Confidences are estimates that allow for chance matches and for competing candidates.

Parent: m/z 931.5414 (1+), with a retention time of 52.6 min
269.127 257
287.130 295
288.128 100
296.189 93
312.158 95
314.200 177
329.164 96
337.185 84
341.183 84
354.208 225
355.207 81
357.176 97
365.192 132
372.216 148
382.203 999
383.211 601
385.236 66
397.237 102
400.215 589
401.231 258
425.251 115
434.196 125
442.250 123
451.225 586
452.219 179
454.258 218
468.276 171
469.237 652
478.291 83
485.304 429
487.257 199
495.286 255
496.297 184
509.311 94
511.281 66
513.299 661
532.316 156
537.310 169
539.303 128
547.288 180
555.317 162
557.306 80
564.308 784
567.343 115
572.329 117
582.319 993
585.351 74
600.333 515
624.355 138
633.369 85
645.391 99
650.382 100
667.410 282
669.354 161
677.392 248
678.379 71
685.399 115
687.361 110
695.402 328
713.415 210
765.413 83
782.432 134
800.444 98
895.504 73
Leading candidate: AQSLISISL, probability 0.70 or SAQLLSLIS, probability 0.15 or GLAGTLSLSL, probability 0.15
More than one peptide fits the precursor and some of the fragments.
Measured neutral mass: 930.534 Da
Interpreted peaks (best match): [(382.203, "b4-H2O"), (582.319, "b6-H2O"), (513.299, "b5"), (400.215, "b4"), (600.333, "b6"), (485.304, "a5"), (695.402, "b7-H2O"), (287.130, "b3"), (401.231, "y4-H2O"), (495.286, "b5-H2O"), (713.415, "b7"), (314.200, "y3-H2O"), (372.216, "a4"), (782.432, "b8-H2O"), (572.329, "a6"), (288.128, "b3 M+1"), (800.444, "b8")]

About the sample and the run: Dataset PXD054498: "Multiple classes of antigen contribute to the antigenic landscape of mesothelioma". Organism: Homo sapiens. Pleural effusion cells lysed; HLA class I complexes immunoprecipitated with W6/32 on Protein A resin, eluted with 10% acetic acid, filtered through a 5 kDa cutoff; Evosep One Whisper 20 SPD, timsTOF Pro 2 DDA with iRT peptides. Proteolytic digestion was not part of the sample preparation. Measurements were performed with Bruker Daltonics timsTOF series as the instrument.